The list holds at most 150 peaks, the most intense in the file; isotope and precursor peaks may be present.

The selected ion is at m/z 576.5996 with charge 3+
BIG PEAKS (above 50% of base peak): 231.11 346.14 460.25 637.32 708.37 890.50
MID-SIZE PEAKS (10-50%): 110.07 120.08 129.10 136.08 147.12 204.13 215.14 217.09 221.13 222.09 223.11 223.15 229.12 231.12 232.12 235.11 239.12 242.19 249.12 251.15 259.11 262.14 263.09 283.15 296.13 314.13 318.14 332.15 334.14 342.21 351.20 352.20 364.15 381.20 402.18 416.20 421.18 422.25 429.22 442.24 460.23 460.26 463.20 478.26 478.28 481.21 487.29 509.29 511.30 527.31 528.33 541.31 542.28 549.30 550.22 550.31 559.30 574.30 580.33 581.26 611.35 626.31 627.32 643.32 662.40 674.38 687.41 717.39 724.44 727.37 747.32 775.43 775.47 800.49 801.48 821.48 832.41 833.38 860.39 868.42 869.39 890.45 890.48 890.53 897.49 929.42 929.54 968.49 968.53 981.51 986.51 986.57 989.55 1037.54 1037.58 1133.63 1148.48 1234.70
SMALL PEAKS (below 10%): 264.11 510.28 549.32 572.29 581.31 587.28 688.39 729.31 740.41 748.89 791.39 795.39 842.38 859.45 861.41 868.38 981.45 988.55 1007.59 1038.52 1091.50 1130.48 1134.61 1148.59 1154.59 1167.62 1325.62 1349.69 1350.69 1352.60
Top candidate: [-17.0265]-QFSYTHIC[+57.0215]AGASAFGK 99%
Mods: cyclisation to pyroglutamate on the N-terminus and carbamidomethylation on C8 | Intensity explained: 23% | Cleavages seen: 9 of 15 | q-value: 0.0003 | Source protein: Electron transfer flavoprotein subunit alpha, mitochondrial (Etfa, Q99LC5) | Species: Mus musculus | Measured neutral mass: 1726.777 Da
Peak identities:
m/z 204.13: y2
m/z 351.20: y3
m/z 637.32: y7
m/z 708.37: y8
m/z 868.38: y9
m/z 259.11: b2
m/z 346.14: b3
m/z 747.32: b6
m/z 860.39: b7
m/z 1148.48: b10
m/z 129.10: y1-H2O
m/z 729.31: b6-H2O
m/z 842.38: b7-H2O
m/z 1130.48: b10-H2O
m/z 231.11: a2
m/z 318.14: a3
m/z 352.20: int. THI
m/z 402.18: int. IC[+57.0215]AG
m/z 110.07: imm. H
m/z 120.08: imm. F
m/z 136.08: imm. Y

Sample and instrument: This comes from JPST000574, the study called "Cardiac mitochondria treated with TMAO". Species: Mus musculus. The study asks whether trimethylamine N-oxide (TMAO), elevated when brown adipose tissue fails in heart failure, impairs cardiac mitochondria. Cardiac mitochondrial fractions from wild-type mice infused with TMAO or PBS were separated by SDS-PAGE; each lane was cut into 7 gel sections and each section digested and injected in duplicate. Experimental condition: run type: fraction series; material: cardiac mitochondria; extract: SDS-PAGE in-gel tryptic digest. Digestion: trypsin. Instrument of acquisition: TripleTOF 5600.